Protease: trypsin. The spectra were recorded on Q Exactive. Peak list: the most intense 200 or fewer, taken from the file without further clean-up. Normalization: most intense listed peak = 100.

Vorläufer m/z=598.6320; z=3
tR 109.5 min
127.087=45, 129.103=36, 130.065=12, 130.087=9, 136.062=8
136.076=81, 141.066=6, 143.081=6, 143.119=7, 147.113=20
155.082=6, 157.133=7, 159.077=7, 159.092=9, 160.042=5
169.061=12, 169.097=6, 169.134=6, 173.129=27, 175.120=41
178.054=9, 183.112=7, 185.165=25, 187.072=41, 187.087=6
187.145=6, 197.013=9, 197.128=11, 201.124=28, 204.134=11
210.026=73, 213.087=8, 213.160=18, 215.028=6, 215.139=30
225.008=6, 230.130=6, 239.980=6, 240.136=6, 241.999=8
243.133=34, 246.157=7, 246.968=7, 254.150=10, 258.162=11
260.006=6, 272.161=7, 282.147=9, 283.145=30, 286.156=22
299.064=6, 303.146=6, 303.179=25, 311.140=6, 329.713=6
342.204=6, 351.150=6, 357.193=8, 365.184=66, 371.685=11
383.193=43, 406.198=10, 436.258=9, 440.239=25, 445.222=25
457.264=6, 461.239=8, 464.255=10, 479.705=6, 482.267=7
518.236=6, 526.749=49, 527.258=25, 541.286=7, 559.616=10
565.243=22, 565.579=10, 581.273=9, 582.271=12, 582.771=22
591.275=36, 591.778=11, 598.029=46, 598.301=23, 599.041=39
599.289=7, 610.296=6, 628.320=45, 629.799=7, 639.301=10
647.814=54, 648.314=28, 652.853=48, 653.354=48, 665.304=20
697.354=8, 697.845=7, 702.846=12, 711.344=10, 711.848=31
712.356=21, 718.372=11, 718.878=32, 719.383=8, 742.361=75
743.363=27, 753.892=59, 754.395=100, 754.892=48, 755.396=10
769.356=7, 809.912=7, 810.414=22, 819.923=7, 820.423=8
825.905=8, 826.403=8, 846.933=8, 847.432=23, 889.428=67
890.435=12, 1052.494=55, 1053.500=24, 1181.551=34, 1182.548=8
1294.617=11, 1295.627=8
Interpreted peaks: 175.120 -> y1, 246.157 -> y2, 303.179 -> y3, 440.239 -> y4, 541.286 -> y5, 628.320 -> y6, 742.361 -> y7, 371.685 -> y7++, 889.428 -> y8, 445.222 -> y8++, 1052.494 -> y9, 526.749 -> y9++, 1181.551 -> y10, 591.275 -> y10++, 1294.617 -> y11, 647.814 -> y11++, 697.354 -> y12++, 187.072 -> b2, 286.156 -> y3-NH3, 518.236 -> y9-NH3++, 582.271 -> y10-H2O++, 639.301 -> y11-NH3++, 169.061 -> b2-H2O, 282.147 -> b3-H2O, 383.193 -> b4-H2O, 482.267 -> b5-H2O, 159.077 -> a2, 272.161 -> a3, 173.129 -> int TV-CO, 183.112 -> int TV-H2O, 185.165 -> int VL-CO, 187.145 -> int LT-CO, 197.128 -> int LT-H2O, 201.124 -> int TV, 213.160 -> int VL, 215.139 -> int LT, 243.133 -> int LE, 283.145 -> int YF-CO, 311.140 -> int YF, 342.204 -> int VLE, 406.198 -> int LEY, 136.076 -> imm(Y), 591.778 -> y10++ 13C, 648.314 -> y11++ 13C, 743.363 -> y7 13C, 890.435 -> y8 13C, 1053.500 -> y9 13C, 1182.548 -> y10 13C, 1295.627 -> y11 13C
ID: EGLTVLEYFNSTHGAR
Estimated confidence: high, 99%
Other contenders: none in contention
Modifications: none
Elemental formula: C79H120N22O26
Theoretical neutral mass: 1792.8744 Da
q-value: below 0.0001
Observed mass: 1792.874 Da
Residues whose order the peaks leave open: E1-G2, L3-T4